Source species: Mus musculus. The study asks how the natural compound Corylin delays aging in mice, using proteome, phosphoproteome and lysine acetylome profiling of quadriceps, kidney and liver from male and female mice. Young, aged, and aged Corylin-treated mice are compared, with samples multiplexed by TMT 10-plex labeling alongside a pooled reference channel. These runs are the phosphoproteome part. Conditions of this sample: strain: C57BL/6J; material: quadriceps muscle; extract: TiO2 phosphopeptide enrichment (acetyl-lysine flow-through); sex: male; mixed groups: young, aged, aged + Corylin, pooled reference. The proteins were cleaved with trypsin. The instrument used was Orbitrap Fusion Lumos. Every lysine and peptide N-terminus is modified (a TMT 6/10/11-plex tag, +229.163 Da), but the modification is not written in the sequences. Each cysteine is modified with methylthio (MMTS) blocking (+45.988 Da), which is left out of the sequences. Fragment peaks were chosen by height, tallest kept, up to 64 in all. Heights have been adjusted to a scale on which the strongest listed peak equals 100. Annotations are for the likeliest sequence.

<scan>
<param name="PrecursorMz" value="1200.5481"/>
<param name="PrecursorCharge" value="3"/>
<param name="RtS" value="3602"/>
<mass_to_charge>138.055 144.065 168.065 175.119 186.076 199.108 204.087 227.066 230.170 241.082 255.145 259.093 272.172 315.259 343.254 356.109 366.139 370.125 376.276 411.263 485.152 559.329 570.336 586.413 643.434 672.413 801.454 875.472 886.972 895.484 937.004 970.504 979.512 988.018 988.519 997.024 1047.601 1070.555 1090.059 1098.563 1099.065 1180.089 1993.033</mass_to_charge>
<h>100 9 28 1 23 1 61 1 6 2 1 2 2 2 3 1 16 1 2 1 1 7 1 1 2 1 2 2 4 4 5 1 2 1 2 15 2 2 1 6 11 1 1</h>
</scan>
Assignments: 175.119 [y1+ +R] | 272.172 [y2+ +P] | 570.336 [y5+ +ANI] | 875.472 [y8+ +GTF] | 343.254 [b1+ +I] | 559.329 [b3+ +TD] | 672.413 [b4+ +I] | 801.454 [b5+ +E] | 255.145 [y2-NH3+] | 315.259 [a1+] | 138.055 [HexNAc fragment oxonium] | 144.065 [HexNAc fragment oxonium] | 168.065 [HexNAc-2H2O oxonium] | 186.076 [HexNAc-H2O oxonium] | 204.087 [HexNAc oxonium] | 366.139 [HexHexNAc oxonium] | 895.484 [Y0++] | 997.024 [Y1++] | 1098.563 [Y2++] | 1993.033 [Y1+] | 230.170 [cleaved tag] | 1099.065 [Y2++ isotope]
Match: ITDIENGTFANIPR plus an N-glycan near 1810 Da; its composition is open (confidence 90%)